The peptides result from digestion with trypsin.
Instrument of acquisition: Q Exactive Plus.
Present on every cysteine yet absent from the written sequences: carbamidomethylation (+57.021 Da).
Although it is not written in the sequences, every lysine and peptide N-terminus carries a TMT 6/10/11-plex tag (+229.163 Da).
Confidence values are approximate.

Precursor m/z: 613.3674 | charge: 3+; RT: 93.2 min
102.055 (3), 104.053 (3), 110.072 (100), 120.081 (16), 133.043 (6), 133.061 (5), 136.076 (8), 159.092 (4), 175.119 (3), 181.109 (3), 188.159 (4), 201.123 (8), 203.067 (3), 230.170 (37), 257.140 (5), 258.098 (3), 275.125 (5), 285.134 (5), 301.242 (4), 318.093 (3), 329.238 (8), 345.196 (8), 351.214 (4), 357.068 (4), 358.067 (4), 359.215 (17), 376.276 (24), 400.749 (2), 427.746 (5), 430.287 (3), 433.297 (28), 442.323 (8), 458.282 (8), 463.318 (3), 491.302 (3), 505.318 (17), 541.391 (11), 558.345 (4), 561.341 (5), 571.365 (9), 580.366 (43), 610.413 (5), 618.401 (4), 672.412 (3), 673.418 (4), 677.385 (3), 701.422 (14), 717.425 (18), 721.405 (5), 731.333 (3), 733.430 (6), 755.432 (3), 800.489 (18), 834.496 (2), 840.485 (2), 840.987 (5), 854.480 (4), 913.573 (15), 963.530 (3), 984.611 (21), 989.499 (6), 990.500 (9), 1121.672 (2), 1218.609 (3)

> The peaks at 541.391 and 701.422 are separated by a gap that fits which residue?
Observed difference: 160.031. Matching residue: cysteine (C) with carbamidomethylation. Residue mass: 160.031.

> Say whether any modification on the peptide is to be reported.
No, none to report.

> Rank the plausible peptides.
VLVCVLAHHFGK (prob. 0.99)

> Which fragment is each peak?
110.072 = immonium H, 580.366 = y3, 230.170 = tag ion, 433.297 = y2, 376.276 = y1, 984.611 = b7, 717.425 = y4, 800.489 = b5, 359.215 = y4++, 120.081 = immonium F, 913.573 = b6, 701.422 = b4, 541.391 = b3, 329.238 = b1, 442.323 = b2, 133.043 = immonium C(cam), 257.140 = int HF-CO, 427.746 = y5++, 275.125 = int HH, 285.134 = int HF, 561.341 = b8++, 854.480 = y5, 301.242 = a1, 755.432 = y11++, 1121.672 = b8

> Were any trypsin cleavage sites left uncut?
Count: 0.